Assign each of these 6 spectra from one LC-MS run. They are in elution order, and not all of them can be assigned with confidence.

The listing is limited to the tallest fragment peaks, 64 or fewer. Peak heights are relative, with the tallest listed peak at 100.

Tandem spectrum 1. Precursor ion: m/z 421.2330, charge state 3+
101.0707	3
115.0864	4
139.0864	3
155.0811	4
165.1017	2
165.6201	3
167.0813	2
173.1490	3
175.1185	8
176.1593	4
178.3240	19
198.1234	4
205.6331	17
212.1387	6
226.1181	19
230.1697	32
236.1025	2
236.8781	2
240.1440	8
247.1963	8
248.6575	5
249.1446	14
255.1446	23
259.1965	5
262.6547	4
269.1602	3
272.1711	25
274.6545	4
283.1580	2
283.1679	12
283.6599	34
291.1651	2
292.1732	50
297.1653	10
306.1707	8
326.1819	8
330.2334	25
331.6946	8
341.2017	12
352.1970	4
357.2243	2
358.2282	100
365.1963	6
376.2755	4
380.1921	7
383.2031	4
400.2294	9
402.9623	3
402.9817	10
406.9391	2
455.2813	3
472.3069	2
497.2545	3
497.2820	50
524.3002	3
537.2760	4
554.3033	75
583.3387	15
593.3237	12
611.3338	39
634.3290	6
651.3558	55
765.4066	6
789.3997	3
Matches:
  (+229.16)-QPS(-18.01)SPGPQPR, 0.75
  (+229.16)-QPSS(-18.01)PGPQPR, 0.15
Peaks accounted for for the first candidate:
101.0707	3	immonium Q
115.0864	4	unassigned
139.0864	3	internal PS(-18.01)-CO
155.0811	4	internal PG
165.1017	2	unassigned
165.6201	3	unassigned
167.0813	2	internal PS(-18.01)
173.1490	3	unassigned
175.1185	8	y_1
176.1593	4	unassigned
178.3240	19	unassigned
198.1234	4	internal PQ-CO
205.6331	17	unassigned
212.1387	6	unassigned
226.1181	19	internal PQ
230.1697	32	cleaved tag
236.1025	2	unassigned
236.8781	2	unassigned
240.1440	8	unassigned
247.1963	8	unassigned
248.6575	5	unassigned
249.1446	14	y_4²⁺
255.1446	23	y_2-NH3
259.1965	5	unassigned
262.6547	4	unassigned
269.1602	3	unassigned
272.1711	25	y_2
274.6545	4	unassigned
283.1580	2	unassigned
283.1679	12	unassigned
283.6599	34	unassigned
291.1651	2	unassigned
292.1732	50	unassigned
297.1653	10	unassigned
306.1707	8	unassigned
326.1819	8	y_6²⁺
330.2334	25	a_1
331.6946	8	unassigned
341.2017	12	unassigned
352.1970	4	unassigned
357.2243	2	unassigned
358.2282	100	b_1
365.1963	6	unassigned
376.2755	4	unassigned
380.1921	7	internal PGPQ
383.2031	4	y_3-NH3
400.2294	9	y_3
402.9623	3	unassigned
402.9817	10	unassigned
406.9391	2	unassigned
455.2813	3	b_2
472.3069	2	unassigned
497.2545	3	unassigned
497.2820	50	y_4
524.3002	3	b_3
537.2760	4	y_5-NH3
554.3033	75	y_5
583.3387	15	a_4
593.3237	12	b_4-H2O
611.3338	39	b_4
634.3290	6	y_6-NH3
651.3558	55	y_6
765.4066	6	b_6
789.3997	3	y_8-H2O

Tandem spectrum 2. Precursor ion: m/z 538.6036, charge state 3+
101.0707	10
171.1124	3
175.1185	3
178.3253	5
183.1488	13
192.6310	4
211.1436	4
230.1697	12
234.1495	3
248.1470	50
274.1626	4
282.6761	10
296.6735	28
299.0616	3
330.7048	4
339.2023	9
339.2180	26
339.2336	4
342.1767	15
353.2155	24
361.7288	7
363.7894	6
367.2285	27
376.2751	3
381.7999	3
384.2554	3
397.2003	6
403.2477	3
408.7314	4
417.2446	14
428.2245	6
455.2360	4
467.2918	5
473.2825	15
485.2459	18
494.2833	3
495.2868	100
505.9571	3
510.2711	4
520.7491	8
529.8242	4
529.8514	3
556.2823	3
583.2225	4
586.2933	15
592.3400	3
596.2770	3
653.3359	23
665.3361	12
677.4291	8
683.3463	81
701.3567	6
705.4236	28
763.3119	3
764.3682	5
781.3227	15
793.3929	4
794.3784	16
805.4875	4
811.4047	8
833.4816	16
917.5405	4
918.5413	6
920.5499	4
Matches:
  (+229.16)-HQPLQPTGPS(+79.97)SR, 0.55
  (+229.16)-HQPLQPTGPSS(+79.97)R, 0.45
Peaks accounted for for the first candidate:
101.0707	10	immonium Q
171.1124	3	unassigned
175.1185	3	y_1
178.3253	5	unassigned
183.1488	13	internal PL-CO
192.6310	4	unassigned
211.1436	4	internal PL
230.1697	12	cleaved tag
234.1495	3	unassigned
248.1470	50	b_2²⁺
274.1626	4	unassigned
282.6761	10	unassigned
296.6735	28	b_3²⁺
299.0616	3	unassigned
330.7048	4	unassigned
339.2023	9	internal QPL
339.2180	26	unassigned
339.2336	4	a_1
342.1767	15	y_7-H3PO4²⁺
353.2155	24	b_4²⁺
361.7288	7	unassigned
363.7894	6	unassigned
367.2285	27	b_1
376.2751	3	unassigned
381.7999	3	unassigned
384.2554	3	unassigned
397.2003	6	unassigned
403.2477	3	unassigned
408.7314	4	b_5-NH3²⁺
417.2446	14	b_5²⁺
428.2245	6	y_4-H3PO4
455.2360	4	unassigned
467.2918	5	a_2
473.2825	15	unassigned
485.2459	18	y_5-H3PO4
494.2833	3	unassigned
495.2868	100	b_2
505.9571	3	unassigned
510.2711	4	unassigned
520.7491	8	unassigned
529.8242	4	unassigned
529.8514	3	unassigned
556.2823	3	unassigned
583.2225	4	y_5
586.2933	15	y_6-H3PO4
592.3400	3	b_3
596.2770	3	unassigned
653.3359	23	unassigned
665.3361	12	unassigned
677.4291	8	a_4
683.3463	81	y_7-H3PO4
701.3567	6	unassigned
705.4236	28	b_4
763.3119	3	y_7-H2O
764.3682	5	unassigned
781.3227	15	y_7
793.3929	4	unassigned
794.3784	16	unassigned
805.4875	4	a_5
811.4047	8	y_8-H3PO4
833.4816	16	b_5
917.5405	4	unassigned
918.5413	6	unassigned
920.5499	4	unassigned

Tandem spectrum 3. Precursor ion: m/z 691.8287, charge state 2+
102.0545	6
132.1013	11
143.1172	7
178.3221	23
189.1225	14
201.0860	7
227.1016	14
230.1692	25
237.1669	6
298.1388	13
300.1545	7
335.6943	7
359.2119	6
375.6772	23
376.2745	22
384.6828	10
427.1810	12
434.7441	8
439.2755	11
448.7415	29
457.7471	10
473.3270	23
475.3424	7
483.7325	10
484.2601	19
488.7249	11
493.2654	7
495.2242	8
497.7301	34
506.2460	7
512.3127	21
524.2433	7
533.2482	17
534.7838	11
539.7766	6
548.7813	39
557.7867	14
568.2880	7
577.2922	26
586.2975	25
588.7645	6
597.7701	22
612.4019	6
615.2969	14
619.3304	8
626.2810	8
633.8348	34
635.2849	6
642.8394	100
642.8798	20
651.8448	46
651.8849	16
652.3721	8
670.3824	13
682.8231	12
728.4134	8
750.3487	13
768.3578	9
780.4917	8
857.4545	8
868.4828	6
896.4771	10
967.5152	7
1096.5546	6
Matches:
  (+229.16)-RGS(+79.97)GTPEAEGL, 0.70
  (+229.16)-RGSGT(+79.97)PEAEGL, 0.30
Peaks accounted for for the first candidate:
102.0545	6	immonium E
132.1013	11	y_1
143.1172	7	unassigned
178.3221	23	unassigned
189.1225	14	y_2
201.0860	7	internal EA
227.1016	14	internal PE
230.1692	25	cleaved tag
237.1669	6	unassigned
298.1388	13	internal PEA
300.1545	7	y_3-H2O
335.6943	7	b_5-H3PO4²⁺
359.2119	6	unassigned
375.6772	23	b_5-H2O²⁺
376.2745	22	unassigned
384.6828	10	b_5²⁺
427.1810	12	internal PEAE
434.7441	8	unassigned
439.2755	11	unassigned
448.7415	29	b_7-H3PO4²⁺
457.7471	10	unassigned
473.3270	23	unassigned
475.3424	7	unassigned
483.7325	10	unassigned
484.2601	19	b_8-H3PO4²⁺
488.7249	11	b_7-H2O²⁺
493.2654	7	unassigned
495.2242	8	unassigned
497.7301	34	b_7²⁺
506.2460	7	unassigned
512.3127	21	b_3-H3PO4
524.2433	7	b_8-H2O²⁺
533.2482	17	b_8²⁺
534.7838	11	unassigned
539.7766	6	unassigned
548.7813	39	b_9-H3PO4²⁺
557.7867	14	unassigned
568.2880	7	unassigned
577.2922	26	b_10-H3PO4²⁺
586.2975	25	unassigned
588.7645	6	b_9-H2O²⁺
597.7701	22	b_9²⁺
612.4019	6	unassigned
615.2969	14	y_6
619.3304	8	unassigned
626.2810	8	b_10²⁺
633.8348	34	unassigned
635.2849	6	unassigned
642.8394	100	precursor-H3PO4²⁺
642.8798	20	unassigned
651.8448	46	unassigned
651.8849	16	unassigned
652.3721	8	unassigned
670.3824	13	b_5-H3PO4
682.8231	12	precursor-H2O²⁺
728.4134	8	unassigned
750.3487	13	b_5-H2O
768.3578	9	b_5
780.4917	8	unassigned
857.4545	8	unassigned
868.4828	6	unassigned
896.4771	10	b_7-H3PO4
967.5152	7	b_8-H3PO4
1096.5546	6	b_9-H3PO4

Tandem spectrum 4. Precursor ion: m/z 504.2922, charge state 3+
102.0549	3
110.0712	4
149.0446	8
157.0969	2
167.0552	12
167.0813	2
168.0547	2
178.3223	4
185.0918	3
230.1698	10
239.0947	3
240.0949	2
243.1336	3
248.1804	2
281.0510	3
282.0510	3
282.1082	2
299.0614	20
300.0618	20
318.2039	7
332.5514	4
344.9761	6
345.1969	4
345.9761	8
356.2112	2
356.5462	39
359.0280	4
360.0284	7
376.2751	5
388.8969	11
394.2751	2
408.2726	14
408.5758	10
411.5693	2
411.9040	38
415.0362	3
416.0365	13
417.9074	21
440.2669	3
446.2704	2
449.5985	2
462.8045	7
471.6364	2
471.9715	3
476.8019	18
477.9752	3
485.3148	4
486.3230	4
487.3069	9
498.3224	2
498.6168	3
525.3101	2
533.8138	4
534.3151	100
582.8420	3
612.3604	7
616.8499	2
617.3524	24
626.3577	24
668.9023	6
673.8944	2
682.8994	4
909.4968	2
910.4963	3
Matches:
  (+229.16)-DIK(+229.16)HDPSLQ, 0.98
Peaks accounted for:
102.0549	3	unassigned
110.0712	4	immonium H
149.0446	8	unassigned
157.0969	2	unassigned
167.0552	12	unassigned
167.0813	2	unassigned
168.0547	2	unassigned
178.3223	4	unassigned
185.0918	3	unassigned
230.1698	10	cleaved tag
239.0947	3	unassigned
240.0949	2	unassigned
243.1336	3	y_2-NH3
248.1804	2	unassigned
281.0510	3	unassigned
282.0510	3	unassigned
282.1082	2	unassigned
299.0614	20	unassigned
300.0618	20	unassigned
318.2039	7	unassigned
332.5514	4	unassigned
344.9761	6	unassigned
345.1969	4	b_1
345.9761	8	unassigned
356.2112	2	unassigned
356.5462	39	unassigned
359.0280	4	unassigned
360.0284	7	unassigned
376.2751	5	unassigned
388.8969	11	unassigned
394.2751	2	unassigned
408.2726	14	b_3²⁺
408.5758	10	unassigned
411.5693	2	unassigned
411.9040	38	unassigned
415.0362	3	unassigned
416.0365	13	unassigned
417.9074	21	unassigned
440.2669	3	b_2-H2O
446.2704	2	unassigned
449.5985	2	unassigned
462.8045	7	unassigned
471.6364	2	unassigned
471.9715	3	unassigned
476.8019	18	b_4²⁺
477.9752	3	unassigned
485.3148	4	unassigned
486.3230	4	unassigned
487.3069	9	unassigned
498.3224	2	unassigned
498.6168	3	precursor-NH3³⁺
525.3101	2	b_5-H2O²⁺
533.8138	4	unassigned
534.3151	100	b_5²⁺
582.8420	3	b_6²⁺
612.3604	7	unassigned
616.8499	2	unassigned
617.3524	24	b_7-H2O²⁺
626.3577	24	b_7²⁺
668.9023	6	unassigned
673.8944	2	b_8-H2O²⁺
682.8994	4	b_8²⁺
909.4968	2	unassigned
910.4963	3	unassigned

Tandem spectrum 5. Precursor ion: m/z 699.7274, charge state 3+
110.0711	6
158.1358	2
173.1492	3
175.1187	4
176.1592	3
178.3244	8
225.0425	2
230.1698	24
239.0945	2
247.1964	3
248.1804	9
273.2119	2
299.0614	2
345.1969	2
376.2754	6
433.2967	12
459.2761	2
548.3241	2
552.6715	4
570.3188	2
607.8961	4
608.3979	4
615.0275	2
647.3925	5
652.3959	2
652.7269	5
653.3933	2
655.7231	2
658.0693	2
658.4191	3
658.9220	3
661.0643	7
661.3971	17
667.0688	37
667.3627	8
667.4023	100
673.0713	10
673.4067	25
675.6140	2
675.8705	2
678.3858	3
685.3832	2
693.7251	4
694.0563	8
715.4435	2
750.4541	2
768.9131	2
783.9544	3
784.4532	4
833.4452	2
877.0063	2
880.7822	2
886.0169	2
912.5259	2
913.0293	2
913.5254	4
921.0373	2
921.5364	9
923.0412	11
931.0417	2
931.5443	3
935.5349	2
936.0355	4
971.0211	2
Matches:
  (+229.16)-N(+0.98)RS(+79.97)NTPIK(+229.16)VDGK(+229.16), 0.85
Peaks accounted for:
110.0711	6	unassigned
158.1358	2	unassigned
173.1492	3	unassigned
175.1187	4	unassigned
176.1592	3	unassigned
178.3244	8	unassigned
225.0425	2	unassigned
230.1698	24	cleaved tag
239.0945	2	unassigned
247.1964	3	unassigned
248.1804	9	unassigned
273.2119	2	unassigned
299.0614	2	unassigned
345.1969	2	b_1
376.2754	6	y_1
433.2967	12	y_2
459.2761	2	unassigned
548.3241	2	y_3
552.6715	4	unassigned
570.3188	2	b_3-H3PO4
607.8961	4	y_7²⁺
608.3979	4	y_7²⁺ M+1
615.0275	2	unassigned
647.3925	5	y_4
652.3959	2	unassigned
652.7269	5	unassigned
653.3933	2	unassigned
655.7231	2	unassigned
658.0693	2	unassigned
658.4191	3	y_8²⁺
658.9220	3	y_8²⁺ M+1
661.0643	7	unassigned
661.3971	17	unassigned
667.0688	37	precursor-H3PO4³⁺
667.3627	8	unassigned
667.4023	100	unassigned
673.0713	10	unassigned
673.4067	25	unassigned
675.6140	2	unassigned
675.8705	2	unassigned
678.3858	3	unassigned
685.3832	2	unassigned
693.7251	4	precursor-H2O³⁺
694.0563	8	precursor-NH3³⁺
715.4435	2	y_9²⁺
750.4541	2	unassigned
768.9131	2	unassigned
783.9544	3	b_10-H3PO4²⁺
784.4532	4	b_10-H3PO4²⁺ M+1
833.4452	2	unassigned
877.0063	2	unassigned
880.7822	2	unassigned
886.0169	2	unassigned
912.5259	2	unassigned
913.0293	2	unassigned
913.5254	4	unassigned
921.0373	2	unassigned
921.5364	9	unassigned
923.0412	11	unassigned
931.0417	2	unassigned
931.5443	3	unassigned
935.5349	2	unassigned
936.0355	4	unassigned
971.0211	2	unassigned

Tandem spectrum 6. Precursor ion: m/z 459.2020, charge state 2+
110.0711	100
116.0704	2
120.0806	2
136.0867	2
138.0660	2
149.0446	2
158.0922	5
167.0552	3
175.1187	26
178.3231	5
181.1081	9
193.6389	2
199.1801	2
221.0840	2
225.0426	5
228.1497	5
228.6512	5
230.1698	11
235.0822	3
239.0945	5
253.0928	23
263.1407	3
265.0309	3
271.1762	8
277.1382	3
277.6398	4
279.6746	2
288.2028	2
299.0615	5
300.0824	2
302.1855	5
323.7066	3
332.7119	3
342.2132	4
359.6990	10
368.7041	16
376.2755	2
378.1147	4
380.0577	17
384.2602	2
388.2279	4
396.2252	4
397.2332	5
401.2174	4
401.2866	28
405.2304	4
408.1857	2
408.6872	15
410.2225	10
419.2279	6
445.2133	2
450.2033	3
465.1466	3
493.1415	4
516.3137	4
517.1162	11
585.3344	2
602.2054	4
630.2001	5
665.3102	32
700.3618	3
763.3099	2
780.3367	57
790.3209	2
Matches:
  HDC(+45.99)DLLR, 0.99
Peaks accounted for:
110.0711	100	immonium H
116.0704	2	unassigned
120.0806	2	unassigned
136.0867	2	unassigned
138.0660	2	unassigned
149.0446	2	unassigned
158.0922	5	y_1-NH3
167.0552	3	unassigned
175.1187	26	y_1
178.3231	5	unassigned
181.1081	9	unassigned
193.6389	2	unassigned
199.1801	2	unassigned
221.0840	2	unassigned
225.0426	5	unassigned
228.1497	5	unassigned
228.6512	5	unassigned
230.1698	11	unassigned
235.0822	3	b_2-H2O
239.0945	5	unassigned
253.0928	23	b_2
263.1407	3	unassigned
265.0309	3	internal DC(+45.99)
271.1762	8	y_2-NH3
277.1382	3	unassigned
277.6398	4	unassigned
279.6746	2	unassigned
288.2028	2	y_2
299.0615	5	unassigned
300.0824	2	unassigned
302.1855	5	unassigned
323.7066	3	unassigned
332.7119	3	unassigned
342.2132	4	unassigned
359.6990	10	unassigned
368.7041	16	unassigned
376.2755	2	unassigned
378.1147	4	internal C(+45.99)DL
380.0577	17	internal DC(+45.99)D
384.2602	2	y_3-NH3
388.2279	4	unassigned
396.2252	4	unassigned
397.2332	5	unassigned
401.2174	4	unassigned
401.2866	28	y_3
405.2304	4	unassigned
408.1857	2	unassigned
408.6872	15	unassigned
410.2225	10	unassigned
419.2279	6	unassigned
445.2133	2	unassigned
450.2033	3	unassigned
465.1466	3	unassigned
493.1415	4	internal DC(+45.99)DL
516.3137	4	y_4
517.1162	11	b_4
585.3344	2	unassigned
602.2054	4	a_5
630.2001	5	b_5
665.3102	32	y_5
700.3618	3	unassigned
763.3099	2	y_6-NH3
780.3367	57	y_6
790.3209	2	unassigned

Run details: The biological material was derived from Mus musculus. Experimental condition: strain: C57BL/6J; material: quadriceps muscle; extract: TiO2 phosphopeptide enrichment (acetyl-lysine flow-through); sex: female; mixed groups: young, aged, aged + Corylin, pooled reference. The protease used was trypsin. Instrument of acquisition: Orbitrap Fusion Lumos.